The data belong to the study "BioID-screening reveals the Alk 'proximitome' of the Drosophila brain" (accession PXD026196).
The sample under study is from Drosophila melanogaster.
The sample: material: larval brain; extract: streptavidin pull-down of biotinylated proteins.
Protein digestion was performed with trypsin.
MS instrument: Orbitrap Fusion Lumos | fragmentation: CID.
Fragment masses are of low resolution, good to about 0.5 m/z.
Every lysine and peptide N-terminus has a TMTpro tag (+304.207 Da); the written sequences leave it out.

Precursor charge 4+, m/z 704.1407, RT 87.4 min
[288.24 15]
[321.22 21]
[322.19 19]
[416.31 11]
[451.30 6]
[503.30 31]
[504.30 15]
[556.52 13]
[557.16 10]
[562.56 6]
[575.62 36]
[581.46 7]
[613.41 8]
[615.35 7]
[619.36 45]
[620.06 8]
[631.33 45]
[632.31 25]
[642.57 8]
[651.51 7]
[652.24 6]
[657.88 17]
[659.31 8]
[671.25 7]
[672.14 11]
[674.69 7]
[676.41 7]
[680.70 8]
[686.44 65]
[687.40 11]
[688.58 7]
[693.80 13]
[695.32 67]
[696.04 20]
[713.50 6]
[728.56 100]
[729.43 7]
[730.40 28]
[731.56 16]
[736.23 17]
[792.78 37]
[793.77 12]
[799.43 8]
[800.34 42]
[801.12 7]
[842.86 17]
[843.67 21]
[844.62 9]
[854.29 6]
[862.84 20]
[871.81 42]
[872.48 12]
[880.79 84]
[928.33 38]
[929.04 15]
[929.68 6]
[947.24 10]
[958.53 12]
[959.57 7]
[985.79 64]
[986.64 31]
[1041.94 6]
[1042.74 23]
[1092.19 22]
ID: LQVEHTVTEEITGIDLVQSQIR isolated at M+1
How sure: 85%
PTMs: only the fixed ones
Theoretical neutral mass: 2811.5303 Da
Cleavages seen: 11 of 21
Measured neutral mass: 2812.534 Da (M+1 peak)
What each peak is:
288.24  y2
416.31  y3
503.30  y4
556.52  b7(2+)
613.41  y5-H2O
615.35  y11(2+)
631.33  y5
672.14  y12(2+)
730.40  y6
731.56  y6 iso1
736.23  b10(2+) or y13(2+)
792.78  b11(2+)
871.81  b13(2+)
928.33  b14(2+)
958.53  y8
959.57  y8 iso1
985.79  b15(2+)
1041.94  b16(2+)